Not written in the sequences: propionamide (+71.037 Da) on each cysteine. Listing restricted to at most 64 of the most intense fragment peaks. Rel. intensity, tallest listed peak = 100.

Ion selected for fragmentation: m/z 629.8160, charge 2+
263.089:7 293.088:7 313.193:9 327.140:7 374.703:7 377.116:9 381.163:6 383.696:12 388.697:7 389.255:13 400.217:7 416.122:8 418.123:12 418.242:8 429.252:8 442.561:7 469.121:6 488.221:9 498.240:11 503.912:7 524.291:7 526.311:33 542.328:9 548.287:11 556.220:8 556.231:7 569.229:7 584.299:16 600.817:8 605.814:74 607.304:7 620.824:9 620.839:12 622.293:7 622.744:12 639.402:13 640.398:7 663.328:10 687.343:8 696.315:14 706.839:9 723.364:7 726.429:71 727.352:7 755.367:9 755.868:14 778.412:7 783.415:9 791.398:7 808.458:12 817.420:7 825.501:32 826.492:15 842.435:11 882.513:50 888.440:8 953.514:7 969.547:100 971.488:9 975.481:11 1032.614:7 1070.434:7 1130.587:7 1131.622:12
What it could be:
* DCSGVSLHLTR [0.99]
Mods: only the fixed ones | Molecular formula: C51H87N17O18S | Explained intensity: 40% | Bond coverage: 7 of 10 | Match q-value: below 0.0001 | Protein's organism: Homo sapiens | Observed mass: 1257.617 Da | Stretches of unproven order: D1-C2, L9-R11
Fragment matches:
377.116: b3
389.255: y3
416.122: b4-H2O
526.311: y4
620.824: p-H2O++
639.402: y5
726.429: y6
808.458: y7-NH3
825.501: y7
882.513: y8
969.547: y9

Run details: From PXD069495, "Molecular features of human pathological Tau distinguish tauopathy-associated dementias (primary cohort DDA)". Origin (species): Homo sapiens. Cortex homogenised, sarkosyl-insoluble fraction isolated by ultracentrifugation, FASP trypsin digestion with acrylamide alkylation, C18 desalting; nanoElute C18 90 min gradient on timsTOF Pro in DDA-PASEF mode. Sample details: material: cerebral cortex; clinical group: chronic traumatic encephalopathy; extract: sarkosyl-insoluble fraction. Proteolytic enzyme: trypsin. Data were collected on timsTOF Pro.